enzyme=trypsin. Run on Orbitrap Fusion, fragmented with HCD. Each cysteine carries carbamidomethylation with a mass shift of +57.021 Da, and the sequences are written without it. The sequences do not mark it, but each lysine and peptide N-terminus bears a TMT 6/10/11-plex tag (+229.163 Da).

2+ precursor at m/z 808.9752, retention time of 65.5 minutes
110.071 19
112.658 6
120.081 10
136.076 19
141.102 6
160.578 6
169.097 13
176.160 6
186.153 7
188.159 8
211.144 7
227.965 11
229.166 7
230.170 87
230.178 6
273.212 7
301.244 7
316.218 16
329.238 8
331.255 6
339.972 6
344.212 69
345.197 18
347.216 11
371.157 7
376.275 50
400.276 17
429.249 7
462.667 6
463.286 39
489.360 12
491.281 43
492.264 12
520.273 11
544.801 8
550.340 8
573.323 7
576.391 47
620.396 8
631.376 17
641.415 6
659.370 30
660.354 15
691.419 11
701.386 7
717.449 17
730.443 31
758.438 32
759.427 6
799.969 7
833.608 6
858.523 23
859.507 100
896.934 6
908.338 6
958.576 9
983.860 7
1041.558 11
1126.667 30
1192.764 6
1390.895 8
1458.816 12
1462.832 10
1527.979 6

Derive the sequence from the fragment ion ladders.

The neutral mass of the precursor (m/z 808.9752, 2+) is 1615.936 Da.

y series, read from the C-terminus, beginning at water plus a proton (19.018):
y1 376.275: +357.257 = K(+229.16)
y2 489.360: +113.085 = L/I
y3 576.391: +87.031 = S
y4 691.419: +115.028 = a mass that would fit D
y6 859.507: +168.088 = a gap consistent with A + P
y7 958.576: +99.069 = V
y9 1126.667: +168.091 = a gap consistent with A + P
Between the last y ion and the whole peptide (MH+): 490.28 = a gap consistent with F + N, after taking off the terminal +229.16

b ladder, starting at 1.007 for a proton, read from the N-terminus:
b1 344.212: +343.205 = N with the terminal +229.16
b2 491.281: +147.069 = F
b4 659.370: +168.089 = a gap consistent with A + P
b5 758.438: +99.068 = V
b ion 1041.558: +283.120 = a gap consistent with P + W
Final b -> MH+ less water: 557.37 = an unresolved gap

These steps get as far as NF[168.089 Da]V[168.088 Da][115.028 Da]SLK, leaving the gaps open. L = Leu or Ile.

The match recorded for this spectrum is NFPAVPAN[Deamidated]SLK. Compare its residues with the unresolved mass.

The gap of 168.089 is PA, calculated 168.090.
The gap of 168.088 is PA, calculated 168.090.
The gap of 115.028 is N[Deamidated], calculated 115.027.
Calculated mass 1615.934 Da; observed 1615.936 Da.

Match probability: 0.99
Peak identities: 120.08 immonium F, 141.10 internal-PA-CO, 169.10 internal-PA, 230.17 intact tag, 316.22 a1+, 344.21 b1+, 371.16 internal-PAN[Deamidated]S, 376.28 y1+, 463.29 a2+, 489.36 y2+, 491.28 b2+, 576.39 y3+, 631.38 a4+, 659.37 b4+, 691.42 y4+, 730.44 a5+, 758.44 b5+, 799.97 prec-H2O++, 859.51 y6+, 958.58 y7+, 1041.56 b8+, 1126.67 y9+